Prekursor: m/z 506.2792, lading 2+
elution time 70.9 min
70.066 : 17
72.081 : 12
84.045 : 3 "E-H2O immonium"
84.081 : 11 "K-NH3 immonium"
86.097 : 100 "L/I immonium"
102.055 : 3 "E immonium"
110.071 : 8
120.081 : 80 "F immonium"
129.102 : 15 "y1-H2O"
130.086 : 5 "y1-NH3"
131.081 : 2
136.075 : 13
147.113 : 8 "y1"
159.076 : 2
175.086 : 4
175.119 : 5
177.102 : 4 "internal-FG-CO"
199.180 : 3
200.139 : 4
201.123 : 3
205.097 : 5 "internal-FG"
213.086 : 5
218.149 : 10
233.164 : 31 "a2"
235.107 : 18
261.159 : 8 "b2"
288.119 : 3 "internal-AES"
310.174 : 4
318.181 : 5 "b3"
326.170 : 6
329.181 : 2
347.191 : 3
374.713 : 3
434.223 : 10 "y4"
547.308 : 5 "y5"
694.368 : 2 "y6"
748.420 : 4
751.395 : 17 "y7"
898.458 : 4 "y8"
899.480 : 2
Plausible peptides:
1) IFGFLAESK (confidence 99%)
Modified residues: none; Monoisotopic mass: 1010.5437 Da; Precursor error: +0.2 ppm; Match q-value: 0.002; Protein match: Chlorophyll a-b binding protein, chloroplastic (PANT1444_LOCUS21452, A0A7S0I5U4); Location: 231-239; Protein's organism: Phaeocystis antarctica; Neutral mass: 1010.544 Da; Peptide ends: one end was not made by the enzyme

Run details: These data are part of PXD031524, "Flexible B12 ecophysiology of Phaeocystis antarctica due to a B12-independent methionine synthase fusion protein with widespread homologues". The sample is from Phaeocystis antarctica. Tryptic digests of culture proteins; trap and C18 reverse-phase nano-LC (140 min gradient) on a Q Exactive Orbitrap, data-dependent top-10 MS2, label-free. The peptides come from proteins digested with trypsin. Which instrument? Q Exactive.